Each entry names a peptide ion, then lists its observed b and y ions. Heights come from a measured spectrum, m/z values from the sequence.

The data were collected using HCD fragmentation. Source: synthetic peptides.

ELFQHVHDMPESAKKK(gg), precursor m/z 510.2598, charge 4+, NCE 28
243.134 9 b_2
261.156 15 y_1
294.695 2 y_4 2+
338.211 29 y_5 2+
428.884 8 y_10 3+
446.227 2 b_7 2+
451.259 41 y_7 2+
461.906 11 y_11 3+
507.593 57 y_12 3+
516.779 14 y_8 2+
517.346 8 y_3
550.279 17 y_13 3+
574.292 13 y_9 2+
588.383 6 y_4
593.294 4 b_15 3+
599.302 100 y_14 3+
636.996 14 y_15 3+
675.415 11 y_5
692.356 12 y_11 2+
760.886 18 y_12 2+
804.457 5 y_6
901.510 13 y_7
1032.551 3 y_8

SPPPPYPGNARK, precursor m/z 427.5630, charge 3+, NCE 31
147.113 1 y_1
185.092 20 b_2
282.145 4 b_3
321.688 23 y_6 2+
374.251 2 y_3
379.198 6 b_4
403.219 4 y_7 2+
451.746 13 y_8 2+
476.250 8 b_5
488.294 5 y_4
500.272 100 y_9 2+
545.315 14 y_5
548.799 37 y_10 2+
639.314 2 b_6
642.368 47 y_6
805.432 4 y_7
902.484 23 y_8
999.537 4 y_9

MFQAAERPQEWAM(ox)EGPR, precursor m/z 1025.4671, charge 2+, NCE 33
175.119 15 y_1
279.116 8 b_2
329.193 100 y_3
407.175 23 b_3
458.236 15 y_4
478.212 8 b_4
549.249 8 b_5
686.825 15 y_11 2+
834.393 23 b_7
862.388 8 y_7
1188.547 23 b_10
1216.542 23 y_10
1445.663 15 b_12
1721.741 8 b_14

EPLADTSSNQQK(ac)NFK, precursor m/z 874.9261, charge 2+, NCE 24
147.113 19 y_1
227.103 6 b_2
294.181 83 y_2
340.187 9 b_3
408.224 57 y_3
411.224 14 b_4
526.251 9 b_5
561.781 5 y_9 2+
578.330 46 y_4
612.304 9 y_10 2+
627.298 9 b_6
669.818 9 y_11 2+
671.318 3 b_12 2+
705.336 29 y_12 2+
706.388 43 y_5
714.330 3 b_7
761.878 14 y_13 2+
801.873 5 b_14 2+
810.405 17 y_14 2+
834.447 25 y_6
915.405 3 b_9
948.490 36 y_7
1035.522 77 y_8
1043.464 5 b_10
1122.554 100 y_9
1171.523 3 b_11
1223.601 75 y_10
1338.628 75 y_11
1341.628 7 b_12
1409.666 39 y_12
1455.671 2 b_13
1522.750 9 y_13

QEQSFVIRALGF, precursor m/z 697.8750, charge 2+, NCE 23
166.086 40 y_1
223.108 50 y_2
258.108 37 b_2
336.192 13 y_3
386.167 18 b_3
407.229 10 y_4
473.199 6 b_4
494.764 4 b_8 2+
530.283 55 b_9 2+
563.330 81 y_5
569.324 15 y_10 2+
586.825 100 b_10 2+
615.336 48 b_11 2+
620.267 13 b_5
676.414 81 y_6
719.336 18 b_6
775.482 78 y_7
832.420 14 b_7
922.551 37 y_8
988.521 8 b_8
1009.583 57 y_9
1059.558 16 b_9
1137.641 54 y_10
1172.642 17 b_10
1266.684 4 y_11

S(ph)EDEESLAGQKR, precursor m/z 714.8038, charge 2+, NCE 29
175.119 24 y_1
297.048 4 b_2
303.214 13 y_2
380.227 5 y_7 2+
412.075 7 b_3
431.272 7 y_3
444.749 13 y_8 2+
488.294 66 y_4
509.270 61 y_9 2+
541.118 7 b_4
559.331 84 y_5
566.783 65 y_10 2+
631.305 31 y_11 2+
670.160 5 b_5
672.415 43 y_6
759.447 100 y_7
888.490 55 y_8
1017.532 42 y_9
1132.559 13 y_10